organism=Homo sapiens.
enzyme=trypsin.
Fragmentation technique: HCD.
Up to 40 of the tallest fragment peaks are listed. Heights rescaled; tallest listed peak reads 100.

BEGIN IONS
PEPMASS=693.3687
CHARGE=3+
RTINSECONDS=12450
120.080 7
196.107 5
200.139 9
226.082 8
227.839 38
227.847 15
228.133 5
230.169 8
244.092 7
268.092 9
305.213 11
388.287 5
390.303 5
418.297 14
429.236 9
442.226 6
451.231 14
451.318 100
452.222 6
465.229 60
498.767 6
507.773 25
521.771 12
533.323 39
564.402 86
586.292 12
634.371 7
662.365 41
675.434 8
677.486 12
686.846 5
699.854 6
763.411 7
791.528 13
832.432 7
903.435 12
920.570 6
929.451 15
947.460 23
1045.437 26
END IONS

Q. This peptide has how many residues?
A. A total of 12 residues.

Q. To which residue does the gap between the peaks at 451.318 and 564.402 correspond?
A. Measured gap 113.084 versus residue mass 113.084: a match to leucine or isoleucine (L/I).

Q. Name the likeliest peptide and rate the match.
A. (tmtpro)-IDETS(ph)DIENLLK(tmtpro) (prob. 0.98)

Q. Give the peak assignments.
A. [(200.139, "int NL-CO"), (226.082, "int EN-H2O"), (228.133, "int NL"), (244.092, "int EN"), (305.213, "cleaved tag"), (390.303, "a1"), (418.297, "b1"), (451.318, "y1"), (533.323, "b2"), (564.402, "y2"), (634.371, "a3"), (662.365, "b3"), (677.486, "y3"), (699.854, "y9-H2O²⁺"), (763.411, "b4"), (791.528, "y4"), (832.432, "b5-H3PO4"), (920.570, "y5"), (947.460, "b6-H3PO4"), (1045.437, "b6")]

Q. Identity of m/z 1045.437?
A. The peak at m/z 1045.437 is the ion b6, which here means the first 6 residues (IDETSD), charge 1+.

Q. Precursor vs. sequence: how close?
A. Calculation gives m/z 693.3686, hence an error of +0.1 ppm.

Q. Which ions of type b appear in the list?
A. b1, b2, b3, b4 and b6.

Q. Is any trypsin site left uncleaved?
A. No missed cleavages.